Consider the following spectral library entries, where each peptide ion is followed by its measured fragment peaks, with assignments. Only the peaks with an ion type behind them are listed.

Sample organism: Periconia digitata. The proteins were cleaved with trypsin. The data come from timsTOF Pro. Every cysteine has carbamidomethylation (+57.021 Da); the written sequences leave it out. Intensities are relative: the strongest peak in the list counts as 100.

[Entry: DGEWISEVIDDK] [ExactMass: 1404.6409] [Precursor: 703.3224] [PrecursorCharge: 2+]
mz & Int. & Ion \\
302.096 & 10 & b3 \\
377.162 & 13 & y3 \\
470.163 & 5 & b4-H2O \\
490.247 & 13 & y4 \\
601.255 & 15 & b5 \\
718.357 & 13 & y6 \\
805.388 & 100 & y7 \\
918.470 & 59 & y8 \\
1104.550 & 37 & y9 \\
//
Estimated confidence: very strong, 99%